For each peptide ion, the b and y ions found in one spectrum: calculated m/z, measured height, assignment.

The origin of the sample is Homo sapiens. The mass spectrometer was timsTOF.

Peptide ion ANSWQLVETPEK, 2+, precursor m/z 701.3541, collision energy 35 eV
(1216.621,503) = y10
(1129.589,186) = y9
(1029.500,834) = b9
(943.509,896) = y8
(928.452,289) = b8
(815.451,999) = y7
(799.410,324) = b7
(702.367,820) = y6
(700.341,489) = b6
(603.298,434) = y5
(587.257,875) = b5
(474.256,937) = y4
(459.199,792) = b4
(373.208,896) = y3
(276.155,861) = y2
(273.119,661) = b3

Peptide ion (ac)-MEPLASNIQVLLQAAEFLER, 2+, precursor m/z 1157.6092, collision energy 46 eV
(1288.726,980) = y11
(1238.645,692) = b11
(1189.658,355) = y10
(1125.561,307) = b10
(1076.573,577) = y9
(1026.492,240) = b9
(898.434,999) = b8

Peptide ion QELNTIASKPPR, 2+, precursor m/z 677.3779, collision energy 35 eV
(1225.690,449) = y11
(1096.647,443) = y10
(983.563,410) = y9
(869.520,393) = y8
(768.473,314) = y7
(655.389,999) = y6
(586.283,443) = b5
(584.352,483) = y5
(497.319,488) = y4
(485.235,208) = b4
(369.224,797) = y3

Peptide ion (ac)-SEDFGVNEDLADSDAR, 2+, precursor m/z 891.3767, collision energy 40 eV
(1523.661,183) = y14
(1421.570,375) = b13
(1408.634,294) = y13
(1334.538,170) = b12
(1261.566,330) = y12
(1219.511,250) = b11
(1204.544,219) = y11
(1148.474,490) = b10
(1105.476,696) = y10
(1035.390,214) = b9
(991.433,544) = y9
(920.363,352) = b8
(862.390,571) = y8
(791.321,241) = b7
(747.363,477) = y7
(677.278,352) = b6
(634.279,268) = y6
(578.209,254) = b5
(563.242,361) = y5
(521.188,334) = b4
(448.215,914) = y4
(374.119,999) = b3
(361.183,799) = y3
(259.092,259) = b2
(246.156,419) = y2

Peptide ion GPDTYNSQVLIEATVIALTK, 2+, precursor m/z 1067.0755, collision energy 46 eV
(1188.589,636) = b11
(1075.505,613) = b10
(962.421,397) = b9
(945.562,681) = y9
(863.353,840) = b8
(816.519,999) = y8
(745.482,636) = y7
(545.366,760) = y5
(432.282,863) = y4
(361.245,897) = y3

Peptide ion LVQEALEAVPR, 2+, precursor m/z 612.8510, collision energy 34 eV
(1111.611,155) = y10
(1012.542,484) = y9
(884.484,235) = y8
(854.462,269) = b8
(783.425,193) = b7
(755.441,999) = y7
(684.404,632) = y6
(654.382,144) = b6
(571.320,696) = y5
(541.298,189) = b5
(470.261,435) = b4
(442.277,678) = y4
(371.240,500) = y3
(341.218,303) = b3
(272.172,261) = y2

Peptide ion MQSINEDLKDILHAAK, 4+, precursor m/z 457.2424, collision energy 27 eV
(1123.647,375) = y10
(895.536,326) = y8
(767.441,271) = y7
(740.412,608) = y13++
(683.870,999) = y12++
(652.414,304) = y6
(626.848,418) = y11++
(562.327,733) = y10++
(539.330,521) = y5
(504.814,668) = y9++
(448.272,662) = y8++
(426.246,391) = y4
(347.138,543) = b3
(289.187,244) = y3

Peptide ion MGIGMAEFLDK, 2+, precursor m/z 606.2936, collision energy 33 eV
(1080.539,240) = y10
(1065.474,203) = b10
(1023.518,59) = y9
(950.447,48) = b9
(910.434,999) = y8
(853.412,252) = y7
(837.363,76) = b8
(722.372,490) = y6
(690.295,68) = b7
(651.335,70) = y5
(561.252,90) = b6
(522.292,230) = y4
(490.215,108) = b5
(375.224,119) = y3
(359.175,90) = b4
(302.153,149) = b3
(262.140,103) = y2

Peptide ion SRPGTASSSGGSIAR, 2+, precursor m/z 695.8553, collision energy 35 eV
(1147.570,574) = y13
(993.496,383) = y11
(945.438,446) = b11
(892.448,489) = y10
(831.396,383) = b9
(821.411,680) = y9
(499.262,691) = b5
(398.215,999) = b4
(341.193,755) = b3